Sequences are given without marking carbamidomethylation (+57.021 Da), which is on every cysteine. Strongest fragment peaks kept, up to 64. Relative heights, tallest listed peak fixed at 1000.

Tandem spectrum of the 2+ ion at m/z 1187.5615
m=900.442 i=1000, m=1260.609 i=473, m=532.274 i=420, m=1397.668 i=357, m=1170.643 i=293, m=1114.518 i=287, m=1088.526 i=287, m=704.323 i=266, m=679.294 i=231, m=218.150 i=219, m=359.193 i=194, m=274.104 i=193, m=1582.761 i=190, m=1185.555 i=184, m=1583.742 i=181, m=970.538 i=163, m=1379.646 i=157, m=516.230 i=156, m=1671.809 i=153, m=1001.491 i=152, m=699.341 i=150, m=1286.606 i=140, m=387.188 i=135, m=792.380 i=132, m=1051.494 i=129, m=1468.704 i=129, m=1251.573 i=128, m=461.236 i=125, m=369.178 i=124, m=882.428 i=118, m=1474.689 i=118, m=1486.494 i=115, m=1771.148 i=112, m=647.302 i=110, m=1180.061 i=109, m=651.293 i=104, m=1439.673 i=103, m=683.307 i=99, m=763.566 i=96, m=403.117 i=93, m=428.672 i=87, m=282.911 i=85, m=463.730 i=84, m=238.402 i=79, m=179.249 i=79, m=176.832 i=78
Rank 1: ASDIEYINAHATSTPVGDANEAK
Confidence: 0.99
Molecular formula: C100H156N28O39
Monoisotopic mass: 2373.1084 Da
Intensity explained: 72%
Backbone bonds with an ion: 17 of 22
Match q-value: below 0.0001
Organism: Flavobacterium johnsoniae
Precursor neutral mass: 2373.108 Da
Assignments: 218.150 = y2, 274.104 = b3, 359.193 = a4, 369.178 = b4-H2O, 387.188 = b4, 461.236 = y4, 516.230 = b5, 532.274 = y5, 647.302 = y6, 679.294 = b6, 699.341 = y14++, 704.323 = y7, 792.380 = b7, 882.428 = y9-H2O, 900.442 = y9, 1001.491 = y10, 1088.526 = y11, 1114.518 = b10, 1185.555 = b11, 1260.609 = y13, 1286.606 = b12, 1379.646 = y14-H2O, 1397.668 = y14, 1468.704 = y15, 1474.689 = b14, 1582.761 = y16

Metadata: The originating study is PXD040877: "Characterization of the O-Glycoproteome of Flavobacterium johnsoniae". Species of origin: Flavobacterium johnsoniae UW101. Sample details: strain: UW101; extract: SDS-PAGE gel bands, trypsin digest. The protease here was trypsin. Tandem mass spectra were obtained on Orbitrap Fusion Lumos.